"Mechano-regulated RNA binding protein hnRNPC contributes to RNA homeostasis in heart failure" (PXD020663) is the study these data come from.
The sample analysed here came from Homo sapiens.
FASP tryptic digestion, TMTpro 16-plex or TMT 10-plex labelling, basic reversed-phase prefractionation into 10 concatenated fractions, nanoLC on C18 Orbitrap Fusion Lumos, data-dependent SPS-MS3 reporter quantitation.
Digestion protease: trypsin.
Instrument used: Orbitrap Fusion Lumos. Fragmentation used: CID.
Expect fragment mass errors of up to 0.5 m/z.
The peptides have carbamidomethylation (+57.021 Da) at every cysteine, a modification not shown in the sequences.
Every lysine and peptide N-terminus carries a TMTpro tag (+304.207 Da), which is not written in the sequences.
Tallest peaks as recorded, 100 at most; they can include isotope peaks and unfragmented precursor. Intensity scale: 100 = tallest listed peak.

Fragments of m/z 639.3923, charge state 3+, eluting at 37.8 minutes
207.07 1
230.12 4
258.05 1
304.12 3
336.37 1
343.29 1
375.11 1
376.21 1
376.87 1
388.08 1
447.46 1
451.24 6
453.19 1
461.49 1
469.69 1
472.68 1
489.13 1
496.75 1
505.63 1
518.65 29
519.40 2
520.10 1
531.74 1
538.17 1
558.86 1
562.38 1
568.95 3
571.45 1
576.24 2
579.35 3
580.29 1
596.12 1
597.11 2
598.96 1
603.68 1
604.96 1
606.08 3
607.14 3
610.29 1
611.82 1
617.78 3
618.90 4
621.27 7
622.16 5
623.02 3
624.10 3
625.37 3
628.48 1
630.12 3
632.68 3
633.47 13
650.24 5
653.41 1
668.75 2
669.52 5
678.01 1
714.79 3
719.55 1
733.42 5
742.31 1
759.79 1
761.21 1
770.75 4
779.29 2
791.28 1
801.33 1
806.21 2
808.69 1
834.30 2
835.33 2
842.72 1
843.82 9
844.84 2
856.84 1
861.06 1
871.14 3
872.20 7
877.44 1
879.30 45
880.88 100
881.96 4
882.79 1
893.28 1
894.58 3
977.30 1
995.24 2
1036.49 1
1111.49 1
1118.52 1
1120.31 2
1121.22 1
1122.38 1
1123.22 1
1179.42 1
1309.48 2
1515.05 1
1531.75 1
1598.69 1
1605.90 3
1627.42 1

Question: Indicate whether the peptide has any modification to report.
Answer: No, there is none to report.

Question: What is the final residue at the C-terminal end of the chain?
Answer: Lysine [K].

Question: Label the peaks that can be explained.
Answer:
ion	m/z
y(1)+ +K	451.24
y(2)+ +Q	579.35
y(3)+ +A	650.24
y(5)+ +TE	880.88
b(4)++	518.65
b(7)++ +TEA	669.52
b(8)++ +Q	733.42
y(2)+ M+1	580.29
y(5)+ M+1	881.96

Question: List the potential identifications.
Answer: AIKDTEAQK (confidence 0.99)

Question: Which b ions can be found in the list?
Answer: b4, b7 and b8.

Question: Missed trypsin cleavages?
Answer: 1 skipped, after K3.